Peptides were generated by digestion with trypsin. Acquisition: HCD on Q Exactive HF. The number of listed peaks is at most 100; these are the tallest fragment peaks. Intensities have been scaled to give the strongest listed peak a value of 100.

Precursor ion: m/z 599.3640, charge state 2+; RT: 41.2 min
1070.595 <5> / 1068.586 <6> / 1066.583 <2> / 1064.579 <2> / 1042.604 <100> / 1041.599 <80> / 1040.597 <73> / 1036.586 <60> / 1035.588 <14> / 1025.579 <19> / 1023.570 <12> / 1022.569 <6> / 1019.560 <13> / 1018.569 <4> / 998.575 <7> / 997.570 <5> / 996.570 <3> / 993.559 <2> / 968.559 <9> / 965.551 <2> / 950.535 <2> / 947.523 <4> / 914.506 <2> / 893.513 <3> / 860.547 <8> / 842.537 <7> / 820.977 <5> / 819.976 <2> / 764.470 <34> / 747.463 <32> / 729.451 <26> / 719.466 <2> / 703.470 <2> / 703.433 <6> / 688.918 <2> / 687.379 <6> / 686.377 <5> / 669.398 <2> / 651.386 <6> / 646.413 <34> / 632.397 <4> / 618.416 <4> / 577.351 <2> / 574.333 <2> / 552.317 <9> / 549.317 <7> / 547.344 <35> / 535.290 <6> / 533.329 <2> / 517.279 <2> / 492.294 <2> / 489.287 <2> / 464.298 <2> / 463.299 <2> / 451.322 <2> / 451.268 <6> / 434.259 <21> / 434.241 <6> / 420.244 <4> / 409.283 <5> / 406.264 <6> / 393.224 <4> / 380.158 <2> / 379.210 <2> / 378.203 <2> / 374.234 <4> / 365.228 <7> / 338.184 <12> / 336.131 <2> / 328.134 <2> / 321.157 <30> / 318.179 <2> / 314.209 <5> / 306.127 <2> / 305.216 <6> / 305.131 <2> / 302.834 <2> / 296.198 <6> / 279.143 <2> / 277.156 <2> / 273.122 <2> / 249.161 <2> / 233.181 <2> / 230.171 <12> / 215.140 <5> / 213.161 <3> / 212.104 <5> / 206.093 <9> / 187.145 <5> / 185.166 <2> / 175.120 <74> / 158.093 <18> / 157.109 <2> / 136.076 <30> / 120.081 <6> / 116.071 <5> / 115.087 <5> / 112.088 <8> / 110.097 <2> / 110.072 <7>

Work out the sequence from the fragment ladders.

Precursor: m/z 599.3640; charge: 2+; neutral mass: 1196.713 Da.

Beginning at water plus a proton (19.018), read the y ions from the C-terminus:
y1 175.120: +156.102 = R
y2 338.184: +163.064 = Y
y3 451.268: +113.084 = L/I
y4 552.317: +101.049 = T
y5 651.386: +99.069 = V
y6 764.470: +113.084 = L/I
How far from the last y ion to MH+? 433.25 = E with the terminal +304.21

The b series goes from the N-terminus, and its starting value is a proton (1.007):
b1 434.259: +433.252 = E with the terminal +304.21
b2 547.344: +113.085 = L/I
b3 646.413: +99.069 = V
b4 747.463: +101.050 = T
b5 860.547: +113.084 = L/I
From the final b ion to the whole peptide (MH+ minus water): 319.16 = a gap consistent with R + Y

The matched peptide reads [TMTpro]-ELVTLYR and has a calculated mass of 1196.709 Da. These steps cannot tell L from I.

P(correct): 99%
Fragment ions:
| m/z | ion |
|---|---|
| 175.120 | y1 |
| 547.344 | b2 |
| 764.470 | y6 |
| 646.413 | b3 |
| 747.463 | b4 |
| 321.157 | y2-NH3 |
| 136.076 | immonium Y |
| 729.451 | b4-H2O |
| 434.259 | b1 |
| 158.093 | y1-NH3 |
| 338.184 | y2 |
| 552.317 | y4 |
| 860.547 | b5 |
| 112.088 | immonium R-NH3 |
| 842.537 | b5-H2O |
| 451.268 | y3 |
| 296.198 | internal LVT-H2O |
| 434.241 | y3-NH3 |
| 651.386 | y5 |
| 535.290 | y4-NH3 |
| 305.216 | cleaved tag |
| 406.264 | a1 |
| 314.209 | internal LVT |
| 618.416 | a3 |
| 157.109 | y1-H2O |
| 378.203 | internal TLY |
| 719.466 | a4 |